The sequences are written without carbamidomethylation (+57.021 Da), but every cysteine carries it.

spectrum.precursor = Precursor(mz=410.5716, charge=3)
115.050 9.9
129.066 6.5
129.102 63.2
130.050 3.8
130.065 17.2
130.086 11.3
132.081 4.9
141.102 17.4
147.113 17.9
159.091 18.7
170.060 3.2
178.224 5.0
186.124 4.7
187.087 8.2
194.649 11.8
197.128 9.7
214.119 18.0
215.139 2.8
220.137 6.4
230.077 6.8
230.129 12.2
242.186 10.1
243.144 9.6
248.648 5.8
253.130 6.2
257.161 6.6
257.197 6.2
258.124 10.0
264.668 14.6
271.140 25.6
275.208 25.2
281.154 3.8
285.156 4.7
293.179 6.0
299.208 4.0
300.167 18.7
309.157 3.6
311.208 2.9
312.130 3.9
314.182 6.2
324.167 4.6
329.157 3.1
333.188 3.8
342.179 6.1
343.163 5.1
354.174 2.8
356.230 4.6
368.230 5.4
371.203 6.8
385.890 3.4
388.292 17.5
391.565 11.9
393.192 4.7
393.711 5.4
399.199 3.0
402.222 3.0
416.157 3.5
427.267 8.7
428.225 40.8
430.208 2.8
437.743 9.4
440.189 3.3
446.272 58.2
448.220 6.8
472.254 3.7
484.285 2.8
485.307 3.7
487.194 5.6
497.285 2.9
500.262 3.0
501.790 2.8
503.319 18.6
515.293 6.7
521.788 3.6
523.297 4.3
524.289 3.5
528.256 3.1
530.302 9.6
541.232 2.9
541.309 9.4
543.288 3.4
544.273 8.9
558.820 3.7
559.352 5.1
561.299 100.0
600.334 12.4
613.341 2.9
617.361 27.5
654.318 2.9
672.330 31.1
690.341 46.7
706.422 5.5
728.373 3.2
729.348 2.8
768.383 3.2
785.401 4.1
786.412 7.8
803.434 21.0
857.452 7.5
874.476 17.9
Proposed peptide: LK[GG]AWNDIKK - secure
Modified residues: a diglycine remnant of ubiquitin on K2
Calculated mass: 1228.6928 Da
Intensity explained: 32%
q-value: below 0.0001
Source protein: Large ribosomal subunit protein uL4 (RPL4, P36578)
Position in protein: 174-182
Taxon: Homo sapiens
Order taken from the database: L1-K2
Peaks accounted for:
mz,ion
129.102,y1-H2O
617.361,y5
275.208,y2
803.434,y6
159.091,imm. W
503.319,y4
874.476,y7
147.113,y1
388.292,y3
600.334,y5-NH3
194.649,y3^2
130.086,y1-NH3
437.743,y7^2
427.267,b3
786.412,y6-NH3
857.452,y7-NH3
257.197,y2-H2O
487.194,AWND internal
393.711,y6-NH3^2
343.163,NDI internal
356.230,b2
485.307,y4-H2O
416.157,WND internal
402.222,y6^2
500.262,K[GG]AW internal
613.341,b4

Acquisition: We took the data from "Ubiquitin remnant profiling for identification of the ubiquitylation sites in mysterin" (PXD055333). Biological source: Homo sapiens. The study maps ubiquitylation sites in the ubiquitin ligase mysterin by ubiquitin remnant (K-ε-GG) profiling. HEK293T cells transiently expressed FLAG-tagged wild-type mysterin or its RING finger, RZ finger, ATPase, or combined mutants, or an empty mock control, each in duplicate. Conditions of this sample: strain: HEK293T; material: cells; genotype: mysterin wild type overexpression; extract: K-ε-GG ubiquitin remnant peptide enrichment. The sample was digested using trypsin. Data were collected with HCD fragmentation on Orbitrap Fusion Lumos.